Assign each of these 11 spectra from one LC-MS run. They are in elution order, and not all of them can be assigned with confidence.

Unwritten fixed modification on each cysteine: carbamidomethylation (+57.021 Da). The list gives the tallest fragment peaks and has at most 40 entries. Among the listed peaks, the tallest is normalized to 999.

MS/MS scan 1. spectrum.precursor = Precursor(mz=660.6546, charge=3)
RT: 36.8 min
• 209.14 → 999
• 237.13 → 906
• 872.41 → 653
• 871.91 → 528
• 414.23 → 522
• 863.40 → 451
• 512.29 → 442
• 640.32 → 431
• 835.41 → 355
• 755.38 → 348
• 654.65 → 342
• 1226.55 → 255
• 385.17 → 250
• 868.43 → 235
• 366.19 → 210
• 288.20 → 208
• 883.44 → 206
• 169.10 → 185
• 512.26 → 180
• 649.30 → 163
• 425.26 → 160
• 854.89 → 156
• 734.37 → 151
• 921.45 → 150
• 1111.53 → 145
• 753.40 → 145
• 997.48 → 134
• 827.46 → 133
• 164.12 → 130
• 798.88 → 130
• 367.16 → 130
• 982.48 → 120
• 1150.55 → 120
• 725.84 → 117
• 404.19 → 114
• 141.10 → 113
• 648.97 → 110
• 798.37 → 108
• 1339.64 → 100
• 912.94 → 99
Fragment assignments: a2 (209.14), b2 (237.13), y2 (288.20), b3-H2O (366.19), int FGAQ (404.19), y3 (425.26), b5 (512.26), y4 (512.29), b6 (640.32), prec-NH3+++ (654.65), y12-NH3++ (725.84), b7 (753.40), y6 (755.38), y14++ (798.37), y14++ 13C (798.88), y15-NH3++ (863.40), b8 (868.43), y15++ (871.91), y15++ 13C (872.41), y7 (883.44), y16-NH3++ (912.94), y16++ (921.45), b9 (982.48), y8 (997.48), y9 (1111.53), y10 (1226.55), y11 (1339.64)
Proposed sequence: HVFGAQLDNNQNESHRL selected as M+1, very high
Calculated monoisotopic mass: 1977.9405 Da

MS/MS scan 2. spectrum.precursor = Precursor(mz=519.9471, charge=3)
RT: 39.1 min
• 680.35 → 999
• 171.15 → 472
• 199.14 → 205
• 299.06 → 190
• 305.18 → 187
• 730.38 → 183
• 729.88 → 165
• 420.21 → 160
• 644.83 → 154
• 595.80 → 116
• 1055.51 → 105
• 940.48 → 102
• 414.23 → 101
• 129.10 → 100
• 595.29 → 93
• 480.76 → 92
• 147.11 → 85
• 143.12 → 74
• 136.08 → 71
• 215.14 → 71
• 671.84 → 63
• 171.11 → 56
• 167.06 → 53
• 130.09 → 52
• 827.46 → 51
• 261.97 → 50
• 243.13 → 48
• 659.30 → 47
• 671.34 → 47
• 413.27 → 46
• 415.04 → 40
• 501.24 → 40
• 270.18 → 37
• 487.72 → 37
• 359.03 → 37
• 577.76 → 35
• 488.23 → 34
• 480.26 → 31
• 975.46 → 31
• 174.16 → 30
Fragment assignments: y1-H2O (129.10), y1-NH3 (130.09), int VA-CO (143.12), y1 (147.11), int VA (171.11), a2 (171.15), b2 (199.14), b3 (270.18), y3 (305.18), y4 (420.21), y9++ (480.76), y11++ (595.29), y11++ 13C (595.80), y12++ (644.83), y13-H2O++ (671.34), y13-H2O++ 13C (671.84), y13++ (680.35), y14++ (729.88), y14++ 13C (730.38)
Proposed sequence: VVAVNDGRVLDN[Deamidated]GTK, very high
Calculated monoisotopic mass: 1556.8158 Da
Error: +2.3 ppm

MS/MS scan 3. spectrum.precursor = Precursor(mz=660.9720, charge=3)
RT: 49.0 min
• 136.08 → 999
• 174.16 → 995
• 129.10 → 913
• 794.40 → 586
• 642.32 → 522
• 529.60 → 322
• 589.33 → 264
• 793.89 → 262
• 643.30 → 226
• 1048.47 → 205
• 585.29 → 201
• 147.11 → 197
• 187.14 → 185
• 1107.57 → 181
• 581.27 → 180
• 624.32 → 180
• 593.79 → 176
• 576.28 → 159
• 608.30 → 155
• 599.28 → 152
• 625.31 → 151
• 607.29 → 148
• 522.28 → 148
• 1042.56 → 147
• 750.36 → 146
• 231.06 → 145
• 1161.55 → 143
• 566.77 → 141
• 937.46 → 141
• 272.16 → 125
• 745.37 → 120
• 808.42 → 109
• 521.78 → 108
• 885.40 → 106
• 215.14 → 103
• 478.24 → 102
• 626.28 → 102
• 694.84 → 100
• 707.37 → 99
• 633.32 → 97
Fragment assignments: y1-H2O (129.10), Y immonium (136.08), y1 (147.11), b2 (231.06), y15+++ (529.60), y10++ (581.27), y6 (633.32), y13++ (694.84), y14++ (745.37), y15++ (793.89), y15++ 13C (794.40), y8 (885.40), y9 (1048.47), y10 (1161.55)
Proposed sequence: DDYPTAGVIYDHDGSVQK selected as M+1, very high
Calculated monoisotopic mass: 1978.8908 Da

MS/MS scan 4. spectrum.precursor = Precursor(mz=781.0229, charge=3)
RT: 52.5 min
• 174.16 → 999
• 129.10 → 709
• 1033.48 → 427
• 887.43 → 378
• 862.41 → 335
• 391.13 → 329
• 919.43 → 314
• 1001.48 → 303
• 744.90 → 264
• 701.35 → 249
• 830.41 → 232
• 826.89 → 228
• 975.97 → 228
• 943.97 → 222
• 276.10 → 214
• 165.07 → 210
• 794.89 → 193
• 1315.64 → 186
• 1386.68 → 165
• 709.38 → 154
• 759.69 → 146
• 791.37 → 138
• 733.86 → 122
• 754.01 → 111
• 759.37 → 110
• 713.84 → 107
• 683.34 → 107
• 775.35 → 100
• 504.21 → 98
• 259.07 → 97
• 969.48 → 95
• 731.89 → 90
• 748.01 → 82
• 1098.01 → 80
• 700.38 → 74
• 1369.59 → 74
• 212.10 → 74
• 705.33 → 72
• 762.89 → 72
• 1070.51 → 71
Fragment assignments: b2-CH4SO (212.10), b2-NH3 (259.07), b2 (276.10), b3 (391.13), b4 (504.21), y13++ (733.86), prec-CH4SO+++ (759.69), prec-NH3+++ (775.35), y14++ (791.37), y15++ (826.89), y16++ (862.41), y17++ (919.43), y18++ (975.97), y19++ (1033.48)
Proposed sequence: M[Oxidation]QDLNAADVEAAMRM[Dioxidation]IEGTAR, very low or M[Oxidation]QDLNAADVEAAM[Dioxidation]RMIEGTAR, very low

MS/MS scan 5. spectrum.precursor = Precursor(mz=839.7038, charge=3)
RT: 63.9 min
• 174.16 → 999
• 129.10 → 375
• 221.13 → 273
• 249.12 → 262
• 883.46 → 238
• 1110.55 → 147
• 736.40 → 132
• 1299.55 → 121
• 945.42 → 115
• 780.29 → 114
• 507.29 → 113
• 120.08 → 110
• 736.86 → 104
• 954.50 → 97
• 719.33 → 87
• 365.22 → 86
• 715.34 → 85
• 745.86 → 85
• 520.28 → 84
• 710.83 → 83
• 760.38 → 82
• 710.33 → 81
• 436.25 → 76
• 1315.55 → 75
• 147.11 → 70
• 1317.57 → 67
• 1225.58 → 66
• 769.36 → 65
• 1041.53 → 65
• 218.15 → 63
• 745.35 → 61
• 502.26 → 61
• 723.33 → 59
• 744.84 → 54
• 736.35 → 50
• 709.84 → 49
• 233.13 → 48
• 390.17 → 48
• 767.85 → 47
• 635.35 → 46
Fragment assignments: F immonium (120.08), y1-H2O (129.10), y1 (147.11), y2 (218.15), y3 (365.22), int PYE (390.17), y4 (436.25), y5 (507.29), y6 (635.35), y7 (736.40), y8 (883.46), y9 (954.50), y10 (1041.53), y12-NH3 (1299.55)
Proposed sequence: TYLGTPYEQ[Deamidated]M[Oxidation]DCSAFTQAAFAK, low or TYLGTPYEQM[Oxidation]DCSAFTQAAFAK selected as M+1, very low

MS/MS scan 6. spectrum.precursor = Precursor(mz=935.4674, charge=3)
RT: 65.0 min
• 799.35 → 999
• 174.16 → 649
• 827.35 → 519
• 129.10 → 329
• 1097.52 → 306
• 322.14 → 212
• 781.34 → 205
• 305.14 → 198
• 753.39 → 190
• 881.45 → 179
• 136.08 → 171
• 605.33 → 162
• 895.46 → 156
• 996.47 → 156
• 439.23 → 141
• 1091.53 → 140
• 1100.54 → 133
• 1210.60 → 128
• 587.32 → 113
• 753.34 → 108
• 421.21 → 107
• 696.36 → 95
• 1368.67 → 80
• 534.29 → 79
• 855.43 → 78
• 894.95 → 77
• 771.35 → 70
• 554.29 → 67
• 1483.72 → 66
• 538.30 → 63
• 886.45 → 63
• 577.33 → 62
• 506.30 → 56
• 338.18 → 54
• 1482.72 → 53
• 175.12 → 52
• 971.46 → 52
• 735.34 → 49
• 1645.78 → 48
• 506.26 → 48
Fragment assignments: Y immonium (136.08), y1 (175.12), b3 (322.14), y2 (338.18), b4 (421.21), y3 (439.23), a5 (506.30), b5 (534.29), y4 (538.30), int PNTGLA (554.29), a6 (577.33), b6-H2O (587.32), b6 (605.33), y6 (696.36), y7 (753.39), y8 (881.45), y9 (996.47), y21-NH3++ (1091.53), y10 (1097.52), y11 (1210.60), y13 (1368.67), y14 (1482.72), y14 13C (1483.72), y15 (1645.78)
Proposed sequence: TGYVLAPNTGLAYNGTLTDQGGTVTYR selected as M+1, moderate or TGYVLAPN[Deamidated]TGLAYNGTLTDQGGTVTYR, very low

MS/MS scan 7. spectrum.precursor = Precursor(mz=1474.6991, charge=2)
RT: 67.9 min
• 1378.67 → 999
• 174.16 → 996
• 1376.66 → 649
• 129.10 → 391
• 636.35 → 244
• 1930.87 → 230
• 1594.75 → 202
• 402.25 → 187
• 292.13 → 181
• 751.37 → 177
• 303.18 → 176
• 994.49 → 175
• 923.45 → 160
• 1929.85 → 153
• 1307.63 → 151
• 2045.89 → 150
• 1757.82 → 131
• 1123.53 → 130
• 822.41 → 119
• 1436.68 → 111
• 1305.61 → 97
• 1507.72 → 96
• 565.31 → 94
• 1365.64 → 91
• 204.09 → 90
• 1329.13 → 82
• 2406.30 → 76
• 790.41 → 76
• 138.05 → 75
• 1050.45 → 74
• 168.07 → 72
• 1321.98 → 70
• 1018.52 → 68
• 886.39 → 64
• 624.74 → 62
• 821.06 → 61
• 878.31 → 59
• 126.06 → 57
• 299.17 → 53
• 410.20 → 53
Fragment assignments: b2 (292.13), int QLG (299.17), y3 (303.18), y4 (402.25), y5 (565.31), y6 (636.35), y7 (751.37), b7 (790.41), y8 (822.41), y9 (923.45), y10 (994.49), b9 (1018.52), y11 (1123.53), y13 (1365.64), y14 (1436.68), y15 (1507.72), y16 (1594.75), y17 (1757.82), y19 (1929.85)
Proposed sequence: YQLGQSLLN[Deamidated]GDYSAANQEATADAYVAGR selected as M+1, low or YQLGQSLLNGDYSAANQEATADAYVAGR selected as M+2, very low

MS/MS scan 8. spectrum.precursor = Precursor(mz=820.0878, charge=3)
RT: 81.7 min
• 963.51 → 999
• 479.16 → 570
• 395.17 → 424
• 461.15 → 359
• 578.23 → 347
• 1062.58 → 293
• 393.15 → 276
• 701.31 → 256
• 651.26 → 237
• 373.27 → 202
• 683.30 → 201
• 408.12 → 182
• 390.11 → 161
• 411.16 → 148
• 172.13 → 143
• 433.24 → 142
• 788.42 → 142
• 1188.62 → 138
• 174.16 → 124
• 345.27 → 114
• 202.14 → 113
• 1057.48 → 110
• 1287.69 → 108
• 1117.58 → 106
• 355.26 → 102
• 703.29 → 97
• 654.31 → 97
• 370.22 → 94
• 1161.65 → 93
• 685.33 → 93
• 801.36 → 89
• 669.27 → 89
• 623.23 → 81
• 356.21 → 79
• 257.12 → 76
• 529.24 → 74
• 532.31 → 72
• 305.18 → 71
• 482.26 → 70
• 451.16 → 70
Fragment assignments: y3 (305.18), y5 (433.24), y6 (532.31), y8 (788.42), b7 (801.36), b9 (1057.48), y11 (1117.58), y12 (1188.62), y13 (1287.69)
Proposed sequence: QLSDEEVQQIVADTIQQVGATGK selected as M+1, high
Calculated monoisotopic mass: 2456.2395 Da

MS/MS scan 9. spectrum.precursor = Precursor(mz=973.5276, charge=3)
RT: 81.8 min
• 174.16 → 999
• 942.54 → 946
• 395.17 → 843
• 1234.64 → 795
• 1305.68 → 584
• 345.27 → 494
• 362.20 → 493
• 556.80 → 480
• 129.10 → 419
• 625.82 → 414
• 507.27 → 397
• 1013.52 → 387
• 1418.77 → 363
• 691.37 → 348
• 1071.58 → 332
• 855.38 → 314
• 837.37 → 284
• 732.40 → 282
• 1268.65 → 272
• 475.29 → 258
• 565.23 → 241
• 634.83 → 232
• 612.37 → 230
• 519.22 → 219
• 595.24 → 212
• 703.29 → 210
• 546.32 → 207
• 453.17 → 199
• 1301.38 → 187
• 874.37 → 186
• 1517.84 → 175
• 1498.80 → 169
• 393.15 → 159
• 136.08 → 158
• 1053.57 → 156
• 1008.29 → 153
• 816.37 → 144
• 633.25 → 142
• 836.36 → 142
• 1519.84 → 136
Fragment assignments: y1-H2O (129.10), Y immonium (136.08), y4 (362.20), y5 (475.29), b10++ (507.27), y6 (546.32), b11++ (556.80), b6 (612.37), b13-H2O++ (634.83), b14-H2O++ (691.37), y7 (732.40), y9 (942.54), b10 (1013.52), y10-H2O (1053.57), y10 (1071.58), y11 (1234.64), b13-H2O (1268.65), y12 (1305.68), y13 (1418.77), b15 (1498.80), y14 (1517.84)
Proposed sequence: AALKDLSADQVSSLVIAYEPIWAIGTGK selected as M+2, high
Calculated monoisotopic mass: 2915.5644 Da

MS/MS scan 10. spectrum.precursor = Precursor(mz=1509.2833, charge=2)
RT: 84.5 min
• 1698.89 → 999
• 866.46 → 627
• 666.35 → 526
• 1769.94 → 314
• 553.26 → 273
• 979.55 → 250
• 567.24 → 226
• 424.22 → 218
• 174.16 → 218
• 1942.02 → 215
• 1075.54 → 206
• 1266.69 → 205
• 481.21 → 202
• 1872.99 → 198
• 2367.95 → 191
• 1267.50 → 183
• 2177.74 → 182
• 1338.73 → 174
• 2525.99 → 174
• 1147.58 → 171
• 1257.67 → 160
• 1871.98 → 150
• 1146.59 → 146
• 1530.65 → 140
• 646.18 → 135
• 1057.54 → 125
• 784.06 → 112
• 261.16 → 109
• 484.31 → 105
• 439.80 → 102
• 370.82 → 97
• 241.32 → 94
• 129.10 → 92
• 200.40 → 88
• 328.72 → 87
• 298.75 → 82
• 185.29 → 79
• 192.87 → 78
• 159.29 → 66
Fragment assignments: y1-H2O (129.10), y2 (261.16), y3 (424.22), b5 (484.31), y4 (553.26), y5 (666.35), y7 (866.46), y8 (979.55), b10-H2O (1057.54), b10 (1075.54), b11 (1146.59), y11 (1266.69), y15 (1698.89), y16 (1769.94), y18 (1942.02)
Proposed sequence: VASLLQQDGYATAPTYASSLISIIEYNK selected as M+1, high
Calculated monoisotopic mass: 3015.5441 Da

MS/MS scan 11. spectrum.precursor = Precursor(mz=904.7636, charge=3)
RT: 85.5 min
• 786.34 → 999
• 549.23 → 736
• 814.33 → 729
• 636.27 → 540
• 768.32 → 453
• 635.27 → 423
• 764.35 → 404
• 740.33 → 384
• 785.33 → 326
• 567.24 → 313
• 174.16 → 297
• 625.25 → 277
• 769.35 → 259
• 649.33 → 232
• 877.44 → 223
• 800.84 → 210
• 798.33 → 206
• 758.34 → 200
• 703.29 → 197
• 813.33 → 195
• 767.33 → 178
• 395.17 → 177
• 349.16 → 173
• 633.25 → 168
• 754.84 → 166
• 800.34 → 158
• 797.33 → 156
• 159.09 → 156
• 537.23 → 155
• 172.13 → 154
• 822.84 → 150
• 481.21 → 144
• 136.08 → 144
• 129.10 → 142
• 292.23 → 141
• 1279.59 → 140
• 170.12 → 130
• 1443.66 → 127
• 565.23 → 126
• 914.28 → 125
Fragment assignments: Y immonium (136.08), W immonium (159.09), y7 (649.33), y8 (764.35), y9 (877.44), y12 (1279.59)
Proposed sequence: DATIDEVEPTVVYTDWLDGTSATGR selected as M+1, low

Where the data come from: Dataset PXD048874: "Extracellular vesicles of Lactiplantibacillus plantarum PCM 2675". Proteins carried in extracellular vesicles of the probiotic Lactiplantibacillus plantarum PCM 2675 were identified by shotgun proteomics. Vesicles were isolated from cells grown on MRS agar, and two biological replicates were analysed; there is no comparison group in this dataset. Sample details: organism: Lactiplantibacillus plantarum; strain: PCM 2675; material: extracellular vesicles; medium: MRS agar. Enzymatic digestion was performed using trypsin. The instrument in this experiment was Q Exactive HF.